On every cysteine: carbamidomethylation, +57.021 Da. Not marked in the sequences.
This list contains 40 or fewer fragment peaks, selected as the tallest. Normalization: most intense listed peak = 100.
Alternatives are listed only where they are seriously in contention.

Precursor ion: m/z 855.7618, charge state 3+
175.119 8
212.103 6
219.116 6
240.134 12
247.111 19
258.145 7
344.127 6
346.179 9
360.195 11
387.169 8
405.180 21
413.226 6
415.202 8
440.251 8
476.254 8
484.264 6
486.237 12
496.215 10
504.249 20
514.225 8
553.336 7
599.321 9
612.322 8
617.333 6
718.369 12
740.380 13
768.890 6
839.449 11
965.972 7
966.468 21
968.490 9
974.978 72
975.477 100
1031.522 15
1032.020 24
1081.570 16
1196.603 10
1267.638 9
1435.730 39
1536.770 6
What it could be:
- ASVM[Oxidation]VLPNSNTPAADLEVQQATHR 99%
Chemical formula: C107H177N33O38S; Calculated mass: 2564.2653 Da; Precursor error: -0.7 ppm; Matched intensity: 96%; Taxon: Homo sapiens; Measured neutral mass: 2564.264 Da; Residues the ladder does not order: A1-V3, P7-N10, P12-A13, T22-H23
Annotation: 175.119 is y1 +R, 413.226 is y3 +TH, 484.264 is y4 +A, 612.322 is y5 +Q, 740.380 is y6 +Q, 839.449 is y7 +V, 968.490 is y8 +E, 1081.570 is y9 +L, 1196.603 is y10 +D, 1267.638 is y11 +A, 1435.730 is y13 +PA, 718.369 is y13^2, 1536.770 is y14 +T, 768.890 is y14^2, 974.978 is y18^2, 1031.522 is y19^2 +L, 258.145 is b3 +ASV, 405.180 is b4 +M[Oxidation], 504.249 is b5 +V, 617.333 is b6 +L, 965.972 is y18-H2O^2, 966.468 is y18-NH3^2, 240.134 is b3-H2O, 387.169 is b4-H2O, 440.251 is b5-CH4SO, 486.237 is b5-H2O, 553.336 is b6-CH4SO, 599.321 is b6-H2O, 476.254 is a5, 212.103 is internal-PN, 219.116 is internal-VM[Oxidation]-CO, 247.111 is internal-VM[Oxidation], 346.179 is internal-VM[Oxidation]V, 360.195 is internal-M[Oxidation]VL, 514.225 is internal-PNSNT, 975.477 is y18^2 isotope, 1032.020 is y19^2 isotope

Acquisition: The sample under study is from Homo sapiens. The digestion used trypsin. Ion dissociation was performed by HCD.